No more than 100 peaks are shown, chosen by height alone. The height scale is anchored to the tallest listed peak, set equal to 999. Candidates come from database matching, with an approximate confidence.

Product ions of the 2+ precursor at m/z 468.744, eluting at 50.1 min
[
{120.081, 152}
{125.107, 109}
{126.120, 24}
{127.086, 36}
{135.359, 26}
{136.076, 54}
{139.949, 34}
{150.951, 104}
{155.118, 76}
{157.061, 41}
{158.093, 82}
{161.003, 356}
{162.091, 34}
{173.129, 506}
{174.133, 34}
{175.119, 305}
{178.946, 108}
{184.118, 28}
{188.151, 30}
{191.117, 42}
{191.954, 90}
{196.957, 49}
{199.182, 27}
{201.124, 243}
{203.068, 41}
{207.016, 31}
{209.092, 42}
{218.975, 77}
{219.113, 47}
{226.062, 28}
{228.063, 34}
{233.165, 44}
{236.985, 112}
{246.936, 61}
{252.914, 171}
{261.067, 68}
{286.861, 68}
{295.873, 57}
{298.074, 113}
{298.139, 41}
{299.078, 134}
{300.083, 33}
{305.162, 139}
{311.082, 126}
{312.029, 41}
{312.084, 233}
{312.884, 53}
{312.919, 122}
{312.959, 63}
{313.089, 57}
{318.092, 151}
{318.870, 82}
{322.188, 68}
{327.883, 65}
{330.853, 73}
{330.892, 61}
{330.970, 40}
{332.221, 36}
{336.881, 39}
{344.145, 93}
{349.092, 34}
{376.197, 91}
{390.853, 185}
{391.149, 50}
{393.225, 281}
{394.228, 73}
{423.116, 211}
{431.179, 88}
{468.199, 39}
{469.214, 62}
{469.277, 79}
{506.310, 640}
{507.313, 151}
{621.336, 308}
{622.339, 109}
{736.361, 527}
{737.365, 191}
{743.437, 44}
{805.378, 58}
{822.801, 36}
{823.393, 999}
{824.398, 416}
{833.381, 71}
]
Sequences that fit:
  LSDDLAFR (prob. 99%)
Elemental formula: C41H65N11O14; Explained intensity: 59%; Cleavages seen: 7 of 7; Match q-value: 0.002; Neutral mass: 935.473 Da
Explained peaks: y7 at 823.393, y4 at 506.310, y6 at 736.361, a2 at 173.129, y7 M+1 at 824.398, y5 at 621.336, y1 at 175.119, y3 at 393.225, b2 at 201.124, y6 M+1 at 737.365, imm. F at 120.081, y4 M+1 at 507.313, int. SDD at 318.092, y2-NH3 at 305.162, y5 M+1 at 622.339, int. DDL at 344.145, y3-NH3 at 376.197, b4 at 431.179, y1-NH3 at 158.093, y3 M+1 at 394.228, y2 at 322.188, y7-H2O at 805.378, int. AF at 219.113, int. AF-CO at 191.117, b3-H2O at 298.139, int. SD at 203.068, a2 M+1 at 174.133, int. SDD-H2O at 300.083

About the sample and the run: Proteins were cut into peptides with trypsin.